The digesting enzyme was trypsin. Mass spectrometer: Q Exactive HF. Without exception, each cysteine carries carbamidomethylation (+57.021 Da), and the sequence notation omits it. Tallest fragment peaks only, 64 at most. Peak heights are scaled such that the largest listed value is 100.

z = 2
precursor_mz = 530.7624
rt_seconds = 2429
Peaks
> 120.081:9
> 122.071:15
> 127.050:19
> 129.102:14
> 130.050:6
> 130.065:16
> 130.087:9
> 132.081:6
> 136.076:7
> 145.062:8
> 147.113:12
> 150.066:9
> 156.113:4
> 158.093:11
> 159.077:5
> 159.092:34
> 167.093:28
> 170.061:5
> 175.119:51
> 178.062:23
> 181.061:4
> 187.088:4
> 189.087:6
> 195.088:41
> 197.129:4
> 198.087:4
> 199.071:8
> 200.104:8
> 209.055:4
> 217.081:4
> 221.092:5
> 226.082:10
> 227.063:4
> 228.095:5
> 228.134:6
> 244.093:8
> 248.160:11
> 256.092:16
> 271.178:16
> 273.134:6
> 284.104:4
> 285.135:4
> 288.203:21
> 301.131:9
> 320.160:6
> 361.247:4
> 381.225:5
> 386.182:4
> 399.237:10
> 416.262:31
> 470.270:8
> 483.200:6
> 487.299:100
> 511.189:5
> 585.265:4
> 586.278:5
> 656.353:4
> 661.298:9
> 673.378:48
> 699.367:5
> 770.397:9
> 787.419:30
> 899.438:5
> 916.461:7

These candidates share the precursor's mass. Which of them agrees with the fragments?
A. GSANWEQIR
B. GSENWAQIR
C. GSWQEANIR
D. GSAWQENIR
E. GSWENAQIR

B. Per candidate, the matched b and y ions number 5 for A, 8 for B, 4 for C, 4 for D and 6 for E.

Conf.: high
Explained peaks: 175.119 (y1); 288.203 (y2); 416.262 (y3); 487.299 (y4); 673.378 (y5); 787.419 (y6); 916.461 (y7); 145.062 (b2); 158.093 (y1-NH3); 271.178 (y2-NH3); 399.237 (y3-NH3); 470.270 (y4-NH3); 656.353 (y5-NH3); 770.397 (y6-NH3); 899.438 (y7-NH3); 127.050 (b2-H2O); 256.092 (b3-H2O); 189.087 (internal SE-CO); 199.071 (internal SE-H2O); 200.104 (internal AQ); 217.081 (internal SE); 226.082 (internal EN-H2O); 244.093 (internal EN); 273.134 (internal NW-CO); 301.131 (internal NW); 386.182 (internal WAQ); 159.092 (imm. W)